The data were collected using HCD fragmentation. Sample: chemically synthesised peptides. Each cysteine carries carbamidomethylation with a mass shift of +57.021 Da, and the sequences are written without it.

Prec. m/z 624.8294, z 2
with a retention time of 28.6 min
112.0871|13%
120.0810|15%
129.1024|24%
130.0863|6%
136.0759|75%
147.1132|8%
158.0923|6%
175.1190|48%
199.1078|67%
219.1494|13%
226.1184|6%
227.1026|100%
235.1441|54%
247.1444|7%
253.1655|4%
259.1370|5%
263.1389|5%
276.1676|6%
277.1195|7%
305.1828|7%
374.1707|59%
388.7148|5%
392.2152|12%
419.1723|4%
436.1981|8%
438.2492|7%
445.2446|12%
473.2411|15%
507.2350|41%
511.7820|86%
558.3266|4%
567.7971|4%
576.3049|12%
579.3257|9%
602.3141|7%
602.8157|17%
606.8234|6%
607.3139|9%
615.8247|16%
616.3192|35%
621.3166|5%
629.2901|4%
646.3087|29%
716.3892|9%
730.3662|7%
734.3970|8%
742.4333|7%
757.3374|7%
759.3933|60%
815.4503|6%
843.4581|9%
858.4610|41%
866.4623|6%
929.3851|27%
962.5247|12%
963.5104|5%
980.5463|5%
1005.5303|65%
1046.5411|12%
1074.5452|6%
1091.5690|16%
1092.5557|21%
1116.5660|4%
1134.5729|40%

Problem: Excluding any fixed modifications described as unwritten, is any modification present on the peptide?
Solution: No modifications to list.

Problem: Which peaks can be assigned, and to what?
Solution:
- 175.12: y1 +R
- 276.17: y2 +T
- 436.20: y3 +C
- 507.24: y4 +A
- 388.71: y6(2+) +LR
- 438.25: y7(2+) +V
- 511.78: y8(2+) +F
- 576.30: y9(2+) +E
- 227.10: b2 +PE
- 374.17: b3 +F
- 473.24: b4 +V
- 742.43: b6 +LR
- 1074.55: b9 +ACT
- 158.09: y1-NH3
- 259.14: y2-NH3
- 419.17: y3-NH3
- 646.31: y5-NH3
- 759.39: y6-NH3
- 858.46: y7-NH3
- 1005.53: y8-NH3
- 1134.57: y9-NH3
- 567.80: y9-NH3(2+)
- 199.11: a2
- 445.24: a4
- 615.82: prec-H2O(2+)
- 616.32: prec-NH3(2+)
- 219.15: internal-FV-CO
- 247.14: internal-FV
- 277.12: internal-EF
- 112.09: immonium R-NH3
- 120.08: immonium F

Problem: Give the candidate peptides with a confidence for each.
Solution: PEFVLRACTR - 99%

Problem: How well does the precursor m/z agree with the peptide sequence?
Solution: -0.2 ppm, based on a calculated m/z of 624.8295.